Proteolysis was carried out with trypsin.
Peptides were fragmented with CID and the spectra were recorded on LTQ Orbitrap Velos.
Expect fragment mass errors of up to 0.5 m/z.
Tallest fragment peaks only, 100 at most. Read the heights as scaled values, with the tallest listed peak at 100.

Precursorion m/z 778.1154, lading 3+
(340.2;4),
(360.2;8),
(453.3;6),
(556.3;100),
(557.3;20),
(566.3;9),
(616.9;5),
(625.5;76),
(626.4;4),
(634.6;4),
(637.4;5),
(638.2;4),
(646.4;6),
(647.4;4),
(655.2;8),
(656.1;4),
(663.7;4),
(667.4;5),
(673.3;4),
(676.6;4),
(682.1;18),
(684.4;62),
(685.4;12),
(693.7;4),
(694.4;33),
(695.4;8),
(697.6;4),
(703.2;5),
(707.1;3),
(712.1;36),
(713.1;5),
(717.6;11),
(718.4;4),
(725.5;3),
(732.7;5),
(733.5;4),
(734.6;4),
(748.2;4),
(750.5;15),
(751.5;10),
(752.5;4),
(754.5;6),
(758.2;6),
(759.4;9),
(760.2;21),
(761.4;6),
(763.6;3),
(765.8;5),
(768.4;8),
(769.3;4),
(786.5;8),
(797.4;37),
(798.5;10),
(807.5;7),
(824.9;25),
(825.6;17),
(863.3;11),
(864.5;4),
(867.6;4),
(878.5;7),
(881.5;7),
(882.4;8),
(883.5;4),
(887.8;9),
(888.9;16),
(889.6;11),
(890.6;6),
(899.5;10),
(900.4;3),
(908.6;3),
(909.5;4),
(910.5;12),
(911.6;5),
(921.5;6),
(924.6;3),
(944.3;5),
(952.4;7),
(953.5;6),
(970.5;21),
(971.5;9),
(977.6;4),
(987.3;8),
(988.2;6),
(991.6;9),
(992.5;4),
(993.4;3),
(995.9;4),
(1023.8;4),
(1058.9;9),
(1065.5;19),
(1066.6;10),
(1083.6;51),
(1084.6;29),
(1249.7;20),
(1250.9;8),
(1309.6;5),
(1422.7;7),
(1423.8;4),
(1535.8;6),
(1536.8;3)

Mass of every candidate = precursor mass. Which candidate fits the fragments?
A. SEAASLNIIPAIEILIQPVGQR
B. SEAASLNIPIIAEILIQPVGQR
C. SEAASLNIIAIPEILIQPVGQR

Candidate C, SEAASLNIIAIPEILIQPVGQR. How many b and y ions match? 17 for A, 17 for B and 22 for C.

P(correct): 99%
Peak assignments:
y5 556.3
y11^2 625.5
y6 684.4
b11 1083.6
y7 797.4
b14^2 712.1
b11 isotope 1084.6
b16^2 824.9
b10 970.5
y5 isotope 557.3
y11 1249.7
b11-H2O 1065.5
y12^2 682.1
b17^2 888.9
y8 910.5
y6 isotope 685.4
y13^2 717.6
b9 899.5
b11-H2O isotope 1066.6
y7 isotope 798.5
y16^2 887.8
y20^2 1058.9
b15-H2O^2 759.4
b10 isotope 971.5
y11 isotope 1250.9
b8 786.5
y3 360.2
b9-NH3 882.4
b14 1422.7
b9-H2O 881.5
b15 1535.8
b13 1309.6
y6-NH3 667.4
y8 isotope 911.6
b14 isotope 1423.8
b7 673.3
b9-NH3 isotope 883.5
b9 isotope 900.4
b15 isotope 1536.8